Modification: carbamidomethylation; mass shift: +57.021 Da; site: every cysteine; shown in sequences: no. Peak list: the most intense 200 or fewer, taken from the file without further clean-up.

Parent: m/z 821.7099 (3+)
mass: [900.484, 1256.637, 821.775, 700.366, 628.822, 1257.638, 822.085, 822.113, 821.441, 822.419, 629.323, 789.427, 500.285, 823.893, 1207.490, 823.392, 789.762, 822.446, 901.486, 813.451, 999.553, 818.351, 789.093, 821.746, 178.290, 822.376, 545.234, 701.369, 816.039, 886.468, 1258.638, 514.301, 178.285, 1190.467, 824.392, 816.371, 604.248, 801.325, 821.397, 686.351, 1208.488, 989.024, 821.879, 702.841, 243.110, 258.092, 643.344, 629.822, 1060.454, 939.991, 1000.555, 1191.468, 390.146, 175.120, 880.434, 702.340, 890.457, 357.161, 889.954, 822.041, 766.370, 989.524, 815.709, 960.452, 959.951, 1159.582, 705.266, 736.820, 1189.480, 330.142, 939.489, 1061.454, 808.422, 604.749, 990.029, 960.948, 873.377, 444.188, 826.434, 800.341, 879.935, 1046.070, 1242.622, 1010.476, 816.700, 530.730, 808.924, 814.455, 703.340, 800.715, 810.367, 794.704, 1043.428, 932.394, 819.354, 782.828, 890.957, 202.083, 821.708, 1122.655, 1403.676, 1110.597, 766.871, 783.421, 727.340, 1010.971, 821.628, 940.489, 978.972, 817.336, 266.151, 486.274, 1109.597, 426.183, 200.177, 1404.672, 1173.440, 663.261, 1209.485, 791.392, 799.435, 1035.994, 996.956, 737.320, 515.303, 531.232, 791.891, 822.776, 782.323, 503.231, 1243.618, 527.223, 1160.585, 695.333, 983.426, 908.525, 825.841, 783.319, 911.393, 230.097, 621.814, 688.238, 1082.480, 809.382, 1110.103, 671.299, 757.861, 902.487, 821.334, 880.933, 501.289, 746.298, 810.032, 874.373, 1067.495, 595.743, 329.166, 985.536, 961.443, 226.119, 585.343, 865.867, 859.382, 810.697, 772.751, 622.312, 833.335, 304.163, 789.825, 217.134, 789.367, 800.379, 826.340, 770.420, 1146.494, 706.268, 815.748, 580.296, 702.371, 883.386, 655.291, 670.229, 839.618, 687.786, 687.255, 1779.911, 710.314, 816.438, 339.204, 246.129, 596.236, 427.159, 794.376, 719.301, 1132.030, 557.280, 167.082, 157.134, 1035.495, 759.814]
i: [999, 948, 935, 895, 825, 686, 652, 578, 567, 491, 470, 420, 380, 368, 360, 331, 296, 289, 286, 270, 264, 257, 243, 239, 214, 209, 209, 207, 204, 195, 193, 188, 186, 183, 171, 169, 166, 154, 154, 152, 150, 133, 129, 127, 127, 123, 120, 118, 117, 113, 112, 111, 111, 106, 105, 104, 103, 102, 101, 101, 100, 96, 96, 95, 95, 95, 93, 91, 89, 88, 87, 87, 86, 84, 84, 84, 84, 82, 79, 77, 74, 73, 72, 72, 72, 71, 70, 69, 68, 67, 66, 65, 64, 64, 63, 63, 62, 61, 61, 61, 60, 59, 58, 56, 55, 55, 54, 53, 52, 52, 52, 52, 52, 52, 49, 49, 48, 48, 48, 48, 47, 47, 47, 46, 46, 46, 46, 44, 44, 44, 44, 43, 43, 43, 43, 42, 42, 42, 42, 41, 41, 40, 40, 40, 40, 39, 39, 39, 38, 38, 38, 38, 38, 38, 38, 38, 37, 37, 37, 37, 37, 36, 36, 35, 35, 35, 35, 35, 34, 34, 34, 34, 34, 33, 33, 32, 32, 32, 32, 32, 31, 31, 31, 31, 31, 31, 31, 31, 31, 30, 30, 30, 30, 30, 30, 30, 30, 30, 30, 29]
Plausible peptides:
1. SNQNTCINQM(+15.99)PCVSLGE(+14.02)PVER: 70%
2. SNQNTCINQM(+15.99)PCVSLGEPVE(+14.02)R: 20%
The peaks do not settle the modification site.
Protein's organism: Escherichia coli
Fragment matches for the leading candidate: 175.120: y1, 202.083: b2, 230.097: internal PC-CO, 243.110: internal NQ, 258.092: internal PC, 304.163: y2, 330.142: b3, 357.161: internal PCV, 390.146: internal NQM(+15.99), 427.159: b4-NH3, 444.188: b4, 500.285: y4, 501.289: y4+i, 503.231: internal INQM(+15.99), 527.223: b5-H2O, 545.234: b5, 557.280: internal PCVSL, 580.296: y10(2+), 628.822: y11(2+), 629.323: y11(2+)+i, 629.822: y11(2+)+2i, 643.344: y5, 687.255: b6-H2O, 688.238: b6-NH3, 700.366: y6, 701.369: y6+i, 702.340: y12(2+), 702.371: y6+2i, 702.841: y12(2+)+i, 703.340: y12(2+)+2i, 705.266: b6, 706.268: b6+i, 757.861: y13-NH3(2+), 766.370: y13(2+), 766.871: y13(2+)+i, 791.392: y14-CH4SO(2+), 791.891: y14-CH4SO(2+)+i, 800.341: b7-H2O, 800.379: p-CH4SO(3+), 800.715: p-CH4SO(3+)+i, 801.325: b7-NH3, 813.451: y7, 814.455: y7+i, 815.709: p-H2O(3+), 816.039: p-NH3(3+), 816.371: p-NH3(3+)+i, 816.700: p-NH3(3+)+2i, 818.351: b7, 819.354: b7+i, 821.708: p(3+), 823.392: y14(2+), 823.893: y14(2+)+i, 824.392: y14(2+)+2i, 879.935: y15(2+), 880.434: y15(2+)+i, 880.933: y15(2+)+2i, 900.484: y8, 901.486: y8+i, 902.487: y8+2i, 932.394: b8, 959.951: y16(2+), 960.452: y16(2+)+i, 960.948: y16(2+)+2i, 961.443: y16(2+)+3i, 999.553: y9, 1000.555: y9+i, 1010.476: y17(2+), 1010.971: y17(2+)+i, 1035.495: y18-CH4SO(2+), 1035.994: y18-CH4SO(2+)+i, 1043.428: b9-NH3, 1060.454: b9, 1061.454: b9+i, 1067.495: y18(2+), 1159.582: y10, 1160.585: y10+i, 1189.480: b10-H2O, 1190.467: b10-NH3, 1191.468: b10-NH3+i, 1207.490: b10, 1208.488: b10+i, 1209.485: b10+2i, 1256.637: y11, 1257.638: y11+i, 1258.638: y11+2i, 1403.676: y12, 1404.672: y12+i

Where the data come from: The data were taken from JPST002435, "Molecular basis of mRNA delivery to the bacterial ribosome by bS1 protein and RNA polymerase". The sample comes from Escherichia coli. The study examines how the 30S ribosomal subunit is recruited to mRNAs by ribosomal protein bS1 and RNA polymerase, combining cryo-EM, single-molecule fluorescence and whole-cell cross-linking mass spectrometry. These runs are peptide size-exclusion fractions of one cross-linked E. coli sample enriched by RNA polymerase (RpoB) pull-down, each injected once or twice. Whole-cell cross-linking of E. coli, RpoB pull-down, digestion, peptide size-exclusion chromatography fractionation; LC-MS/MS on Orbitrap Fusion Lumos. The sample: fraction: peptide SEC fraction 8. enzyme=trypsin. The instrument was Orbitrap Fusion Lumos, and the fragmentation method was HCD.